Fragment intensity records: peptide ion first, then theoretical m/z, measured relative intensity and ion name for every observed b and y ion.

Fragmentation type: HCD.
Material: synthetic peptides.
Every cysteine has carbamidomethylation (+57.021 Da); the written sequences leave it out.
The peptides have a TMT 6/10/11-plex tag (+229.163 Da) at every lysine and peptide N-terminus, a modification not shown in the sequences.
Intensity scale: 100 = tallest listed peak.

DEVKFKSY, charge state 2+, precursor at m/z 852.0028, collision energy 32
345.197 : 20.0 [b(1)] | 474.240 : 23.0 [b(2)] | 573.308 : 13.0 [b(3)] | 615.387 : 14.0 [y(6)++] | 626.371 : 23.0 [y(3)] | 679.908 : 100.0 [y(7)++] |
717.950 : 62.0 [b(6)++] | 761.466 : 34.0 [b(7)++] | 773.440 : 62.0 [y(4)] | 930.566 : 34.0 [b(4)] | 1077.635 : 20.0 [b(5)] | 1130.697 : 33.0 [y(5)] |
1229.766 : 18.0 [y(6)] | 1358.808 : 24.0 [y(7)]

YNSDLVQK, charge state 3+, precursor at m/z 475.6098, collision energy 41
376.276 : 59.0 [y(1)] | 504.334 : 72.0 [y(2)] | 507.276 : 34.0 [b(2)] | 594.308 : 11.0 [b(3)] | 603.403 : 21.0 [y(3)] | 709.335 : 100.0 [b(4)] |
716.487 : 4.0 [y(4)] | 822.419 : 6.0 [b(5)]

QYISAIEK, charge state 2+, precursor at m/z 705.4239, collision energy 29
358.229 : 89.0 [b(1)] | 376.276 : 50.0 [y(1)] | 505.318 : 47.0 [y(2)] | 521.292 : 63.0 [b(2)] | 618.402 : 29.0 [y(3)] | 634.376 : 78.0 [b(3)] |
689.440 : 30.0 [y(4)] | 721.408 : 31.0 [b(4)] | 776.472 : 100.0 [y(5)] | 792.445 : 30.0 [b(5)] | 889.556 : 44.0 [y(6)] | 905.529 : 31.0 [b(6)] |
1034.572 : 39.0 [b(7)] | 1052.619 : 78.0 [y(7)]

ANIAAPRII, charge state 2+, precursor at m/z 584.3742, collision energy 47
245.186 : 7.0 [y(2)] | 301.207 : 40.0 [b(1)] | 401.287 : 3.0 [y(3)] | 415.250 : 98.0 [b(2)] | 462.285 : 8.0 [b(7)++] | 498.340 : 20.0 [y(4)] |
528.334 : 96.0 [b(3)] | 569.377 : 8.0 [y(5)] | 599.371 : 100.0 [b(4)] | 640.414 : 13.0 [y(6)] | 670.409 : 45.0 [b(5)] | 753.498 : 4.0 [y(7)] |
767.461 : 3.0 [b(6)] | 867.541 : 7.0 [y(8)]

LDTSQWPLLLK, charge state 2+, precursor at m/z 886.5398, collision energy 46
343.254 : 51.0 [b(1)] | 376.276 : 67.0 [y(1)] | 458.281 : 100.0 [b(2)] | 489.360 : 35.0 [y(2)] | 559.329 : 31.0 [b(3)] | 602.444 : 18.0 [y(3)] |
646.361 : 39.0 [b(4)] | 715.528 : 5.0 [y(4)] | 774.419 : 51.0 [b(5)] | 812.581 : 18.0 [y(5)] | 960.499 : 10.0 [b(6)] | 998.660 : 2.0 [y(6)] |
1057.552 : 2.0 [b(7)] | 1170.636 : 2.0 [b(8)]

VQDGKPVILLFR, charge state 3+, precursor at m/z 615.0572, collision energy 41
175.119 : 65.0 [y(1)] | 322.187 : 10.0 [y(2)] | 329.239 : 34.0 [b(1)] | 435.271 : 9.0 [y(3)] | 457.297 : 15.0 [b(2)] | 493.805 : 79.0 [b(5)++] |
542.332 : 7.0 [b(6)++] | 548.355 : 13.0 [y(4)] | 572.324 : 64.0 [b(3)] | 591.866 : 93.0 [b(7)++] | 607.913 : 2.0 [y(8)++] | 629.346 : 7.0 [b(4)] |
636.424 : 100.0 [y(9)++] | 648.408 : 83.0 [b(8)++] | 661.440 : 13.0 [y(5)] | 693.937 : 9.0 [y(10)++] | 704.950 : 58.0 [b(9)++] | 757.966 : 22.0 [y(11)++] |
760.508 : 4.0 [y(6)] | 761.492 : 13.0 [b(10)++] | 835.026 : 15.0 [b(11)++] | 857.561 : 59.0 [y(7)] | 1271.840 : 2.0 [y(9)] | 1386.867 : 2.0 [y(10)] |
1514.926 : 4.0 [y(11)]

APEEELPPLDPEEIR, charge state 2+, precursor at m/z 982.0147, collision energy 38
175.119 : 9.0 [y(1)] | 288.203 : 14.0 [y(2)] | 301.207 : 26.0 [b(1)] | 417.246 : 6.0 [y(3)] | 527.303 : 5.0 [b(3)] | 533.282 : 2.0 [y(9)++] |
643.341 : 100.0 [y(5)] | 656.345 : 6.0 [b(4)] | 785.388 : 27.0 [b(5)] | 898.472 : 18.0 [b(6)] | 968.505 : 1.0 [y(8)] | 995.525 : 2.0 [b(7)] |
1065.557 : 13.0 [y(9)] | 1178.642 : 2.0 [y(10)] | 1320.688 : 8.0 [b(10)] | 1662.822 : 4.0 [y(14)]

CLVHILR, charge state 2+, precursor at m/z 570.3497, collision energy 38
175.119 : 100.0 [y(1)] | 288.203 : 7.0 [y(2)] | 370.210 : 71.0 [b(4)++] | 390.201 : 20.0 [b(1)] | 401.287 : 5.0 [y(3)] | 426.752 : 13.0 [b(5)++] |
483.294 : 5.0 [b(6)++] | 503.285 : 22.0 [b(2)] | 538.346 : 8.0 [y(4)] | 602.353 : 55.0 [b(3)] | 637.414 : 7.0 [y(5)] | 739.412 : 33.0 [b(4)] |
750.498 : 7.0 [y(6)] | 852.496 : 9.0 [b(5)]

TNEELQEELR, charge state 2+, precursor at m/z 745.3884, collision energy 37
175.119 : 99.0 [y(1)] | 288.203 : 100.0 [y(2)] | 331.218 : 21.0 [b(1)] | 417.246 : 30.0 [y(3)] | 445.261 : 13.0 [b(2)] | 574.303 : 34.0 [b(3)] |
674.347 : 11.0 [y(5)] | 703.346 : 97.0 [b(4)] | 787.431 : 33.0 [y(6)] | 816.430 : 53.0 [b(5)] | 916.473 : 36.0 [y(7)] | 944.489 : 33.0 [b(6)] |
1045.516 : 17.0 [y(8)] | 1073.531 : 38.0 [b(7)] | 1159.559 : 28.0 [y(9)] | 1202.574 : 39.0 [b(8)]